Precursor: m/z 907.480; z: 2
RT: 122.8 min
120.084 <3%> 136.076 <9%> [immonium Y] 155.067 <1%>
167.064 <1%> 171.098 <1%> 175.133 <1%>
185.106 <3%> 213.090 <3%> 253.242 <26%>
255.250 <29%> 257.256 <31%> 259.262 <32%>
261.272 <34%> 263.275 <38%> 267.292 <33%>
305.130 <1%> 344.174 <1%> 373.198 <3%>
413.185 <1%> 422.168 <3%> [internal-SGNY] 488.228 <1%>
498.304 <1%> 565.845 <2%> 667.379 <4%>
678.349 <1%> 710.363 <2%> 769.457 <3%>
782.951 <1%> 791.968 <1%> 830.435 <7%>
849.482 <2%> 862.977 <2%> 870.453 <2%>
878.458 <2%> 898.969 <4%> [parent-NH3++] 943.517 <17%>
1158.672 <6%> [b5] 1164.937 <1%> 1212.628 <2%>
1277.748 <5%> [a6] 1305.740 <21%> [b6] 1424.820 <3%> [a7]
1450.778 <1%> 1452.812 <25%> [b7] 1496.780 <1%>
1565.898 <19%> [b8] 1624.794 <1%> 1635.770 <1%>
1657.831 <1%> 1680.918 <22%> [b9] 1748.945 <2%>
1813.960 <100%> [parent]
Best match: [TMTpro]-K[TMTpro]SGNYFFLDD - strong, 95%
Modified residues: a TMTpro tag on the N-terminus and a TMTpro tag on K1; Formula: C72[13C]14H126N14[15N]4O24; Matched intensity: 42%; Bond coverage: 5 of 9; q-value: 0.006; Observed mass: 1812.945 Da

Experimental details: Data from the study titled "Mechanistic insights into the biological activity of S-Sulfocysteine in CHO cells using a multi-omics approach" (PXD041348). The sample under study is from Cricetulus griseus. Conditions of this sample: run type: fraction series; strain: CHO-K1 GS; material: cells; extract: tryptic peptides, high pH reversed-phase fraction; fraction: fraction 3. Proteolysis was carried out with trypsin. Tandem mass spectra were obtained on timsTOF Pro.